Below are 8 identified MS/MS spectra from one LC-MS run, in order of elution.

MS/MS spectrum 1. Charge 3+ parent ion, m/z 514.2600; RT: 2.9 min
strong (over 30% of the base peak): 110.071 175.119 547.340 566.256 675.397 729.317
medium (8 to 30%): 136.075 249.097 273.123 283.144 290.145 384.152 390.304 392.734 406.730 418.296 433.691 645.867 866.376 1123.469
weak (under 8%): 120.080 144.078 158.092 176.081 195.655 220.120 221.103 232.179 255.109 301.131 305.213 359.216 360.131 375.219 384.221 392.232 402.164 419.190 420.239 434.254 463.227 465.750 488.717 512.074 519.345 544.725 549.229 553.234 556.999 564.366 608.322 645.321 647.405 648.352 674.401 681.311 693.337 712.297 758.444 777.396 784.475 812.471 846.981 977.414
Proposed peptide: [+304.2071]-IEQHYFEDR - almost certain, 99%
What each peak is: 110.071 is immonium H, 729.317 is y5, 547.340 is b2, 675.397 is b3, 566.256 is y4, 175.119 is y1, 290.145 is y2, 418.296 is b1, 866.376 is y6, 136.075 is immonium Y, 433.691 is y6++, 1123.469 is y8, 273.123 is y2-NH3, 390.304 is a1, 406.730 is b4++, 553.234 is y8-H2O++, 519.345 is a2, 419.190 is y3, 647.405 is a3, 488.717 is y7-H2O++, 158.092 is y1-NH3, 301.131 is internal-HY, 977.414 is y7-NH3, 549.229 is y4-NH3, 712.297 is y5-NH3, 120.080 is immonium F, 305.213 is whole tag, 402.164 is y3-NH3

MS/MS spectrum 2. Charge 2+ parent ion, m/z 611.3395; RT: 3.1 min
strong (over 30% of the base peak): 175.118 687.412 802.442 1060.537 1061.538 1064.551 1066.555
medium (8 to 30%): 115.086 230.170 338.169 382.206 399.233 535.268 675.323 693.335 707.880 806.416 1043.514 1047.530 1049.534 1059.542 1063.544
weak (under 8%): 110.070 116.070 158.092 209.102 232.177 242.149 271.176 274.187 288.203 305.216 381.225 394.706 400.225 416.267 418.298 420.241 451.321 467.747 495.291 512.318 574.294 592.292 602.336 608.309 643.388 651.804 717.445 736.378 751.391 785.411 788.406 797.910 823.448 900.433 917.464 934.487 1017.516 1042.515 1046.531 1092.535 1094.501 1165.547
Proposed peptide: [+304.2071]-DDGTLQLR - almost certain, 99%
What each peak is: 687.412 is y6, 802.442 is y7, 175.118 is y1, 535.268 is b2, 693.335 is b4, 806.416 is b5, 675.323 is b4-H2O, 399.233 is y3-NH3, 420.241 is b1, 158.092 is y1-NH3, 271.176 is y2-NH3, 917.464 is b6-NH3, 934.487 is b6, 288.203 is y2, 785.411 is y7-NH3, 305.216 is whole tag, 788.406 is b5-H2O, 416.267 is y3, 512.318 is y4-NH3, 242.149 is internal-LQ, 592.292 is b3, 602.336 is precursor-H2O++

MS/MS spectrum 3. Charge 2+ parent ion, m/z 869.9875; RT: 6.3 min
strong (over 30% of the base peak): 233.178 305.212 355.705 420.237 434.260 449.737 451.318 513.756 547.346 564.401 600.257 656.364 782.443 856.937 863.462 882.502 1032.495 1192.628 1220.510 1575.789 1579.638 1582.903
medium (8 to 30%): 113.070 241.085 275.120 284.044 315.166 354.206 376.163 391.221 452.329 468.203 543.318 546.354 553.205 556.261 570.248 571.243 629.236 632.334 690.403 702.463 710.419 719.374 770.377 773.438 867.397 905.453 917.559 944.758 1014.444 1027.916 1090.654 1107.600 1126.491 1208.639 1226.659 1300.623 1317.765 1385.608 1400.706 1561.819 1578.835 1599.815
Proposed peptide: [+304.2071]-ELPETDADLK[+304.2071] - almost certain, 99%
What each peak is: 547.346 is b2, 564.401 is y2, 434.260 is b1, 451.318 is y1, 305.212 is whole tag, 1192.628 is y8, 773.438 is b4

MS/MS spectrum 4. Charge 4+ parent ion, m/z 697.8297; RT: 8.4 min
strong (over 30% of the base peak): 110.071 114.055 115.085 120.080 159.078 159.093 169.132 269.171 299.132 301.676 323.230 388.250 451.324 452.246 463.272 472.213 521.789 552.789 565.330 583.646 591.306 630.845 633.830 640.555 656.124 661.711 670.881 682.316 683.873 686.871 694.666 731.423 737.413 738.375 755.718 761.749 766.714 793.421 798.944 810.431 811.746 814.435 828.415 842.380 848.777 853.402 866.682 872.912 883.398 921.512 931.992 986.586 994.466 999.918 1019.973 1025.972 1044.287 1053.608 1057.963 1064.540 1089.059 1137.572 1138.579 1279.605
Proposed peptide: [+304.2071]-M[+15.9949]IATDPDDTHAYNVADFESLSR - highly likely, 90%
What each peak is: 565.330 is b2, 1025.972 is b16++, 120.080 is immonium F, 110.071 is immonium H, 853.402 is y7, 738.375 is y6, 883.398 is b13++, 737.413 is b4, 452.246 is b1, 591.306 is y5

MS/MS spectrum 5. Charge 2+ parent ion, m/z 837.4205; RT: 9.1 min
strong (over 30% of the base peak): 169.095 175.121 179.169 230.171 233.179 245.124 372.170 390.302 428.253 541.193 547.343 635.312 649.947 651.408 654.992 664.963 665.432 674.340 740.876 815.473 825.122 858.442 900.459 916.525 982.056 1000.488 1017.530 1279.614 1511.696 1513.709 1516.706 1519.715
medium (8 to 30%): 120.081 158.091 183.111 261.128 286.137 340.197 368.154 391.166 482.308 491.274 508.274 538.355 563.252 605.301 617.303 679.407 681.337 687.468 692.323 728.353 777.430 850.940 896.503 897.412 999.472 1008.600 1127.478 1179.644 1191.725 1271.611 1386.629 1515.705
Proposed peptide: [+304.2071]-EIETFDMESLR - highly likely, 90%
What each peak is: 635.312 is y5, 175.121 is y1, 547.343 is b2, 777.430 is b4, 617.303 is y5-H2O, 897.412 is y7, 1386.629 is b9, 120.081 is immonium F, 158.091 is y1-NH3

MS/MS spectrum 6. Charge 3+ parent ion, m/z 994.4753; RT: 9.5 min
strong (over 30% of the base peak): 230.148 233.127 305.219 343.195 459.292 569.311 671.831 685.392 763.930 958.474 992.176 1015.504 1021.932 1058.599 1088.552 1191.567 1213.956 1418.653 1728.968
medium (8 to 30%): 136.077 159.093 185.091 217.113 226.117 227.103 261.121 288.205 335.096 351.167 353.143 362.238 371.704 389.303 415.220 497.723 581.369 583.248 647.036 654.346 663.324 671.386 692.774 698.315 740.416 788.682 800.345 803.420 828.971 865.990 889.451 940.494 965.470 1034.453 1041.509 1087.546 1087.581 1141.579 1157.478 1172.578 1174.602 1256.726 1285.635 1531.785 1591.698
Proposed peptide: [+304.2071]-GPPEGSETMPYIDESPTMSPQLSAR - highly likely, 90%
What each peak is: 1418.653 is y13, 958.474 is b7, 685.392 is b4, 459.292 is b2, 671.386 is y6, 362.238 is b1, 654.346 is y6-NH3, 1087.546 is y10, 1174.602 is y11, 1172.578 is b9-H2O, 136.077 is immonium Y, 1041.509 is b8-H2O, 1285.635 is y12-H2O, 740.416 is y7-H2O, 889.451 is y8

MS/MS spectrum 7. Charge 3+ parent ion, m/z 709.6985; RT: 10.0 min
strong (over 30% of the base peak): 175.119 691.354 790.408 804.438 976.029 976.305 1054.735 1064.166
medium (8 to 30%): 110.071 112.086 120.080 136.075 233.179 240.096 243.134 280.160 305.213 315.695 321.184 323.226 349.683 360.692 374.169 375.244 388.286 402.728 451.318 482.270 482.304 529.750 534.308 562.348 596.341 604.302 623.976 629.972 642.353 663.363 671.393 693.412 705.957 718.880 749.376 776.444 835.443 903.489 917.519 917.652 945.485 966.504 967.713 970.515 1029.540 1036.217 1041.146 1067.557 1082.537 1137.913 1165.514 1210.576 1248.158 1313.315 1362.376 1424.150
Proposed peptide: [+304.2071]-EQELLEQYVSTVNDR - highly likely, 90%
What each peak is: 691.354 is b3, 804.438 is b4, 175.119 is y1, 790.408 is y7, 136.075 is immonium Y, 663.363 is a3, 776.444 is a4, 305.213 is whole tag, 1029.540 is b6-NH3, 917.519 is b5, 1210.576 is y10, 112.086 is immonium R-NH3, 604.302 is y5, 718.880 is y12++

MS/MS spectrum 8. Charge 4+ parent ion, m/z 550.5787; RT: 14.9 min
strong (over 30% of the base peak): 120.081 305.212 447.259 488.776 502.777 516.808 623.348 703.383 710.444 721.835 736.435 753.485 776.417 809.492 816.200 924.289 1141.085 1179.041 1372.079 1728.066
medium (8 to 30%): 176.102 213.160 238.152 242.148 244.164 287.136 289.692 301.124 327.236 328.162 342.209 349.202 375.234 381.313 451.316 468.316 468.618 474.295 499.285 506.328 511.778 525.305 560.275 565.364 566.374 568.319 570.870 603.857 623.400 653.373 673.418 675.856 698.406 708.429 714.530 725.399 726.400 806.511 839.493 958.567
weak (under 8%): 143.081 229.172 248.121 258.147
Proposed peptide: [+304.2071]-GFGGLTGQIVAALSTAK[+304.2071] - highly likely, 90%
What each peak is: 623.348 is b4, 736.435 is b5, 710.444 is y4, 120.081 is immonium F, 474.295 is y7-H2O++, 451.316 is y1, 623.400 is y3

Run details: Species: Homo sapiens. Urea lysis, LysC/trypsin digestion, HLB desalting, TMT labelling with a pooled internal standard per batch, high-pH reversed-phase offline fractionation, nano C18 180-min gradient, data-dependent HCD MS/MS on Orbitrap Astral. Experimental condition: run type: fraction series; material: spinal cord tissue; extract: high-pH reversed-phase peptide fraction; fraction: 49. Proteolytic enzyme: trypsin. Acquisition: HCD on Orbitrap Astral.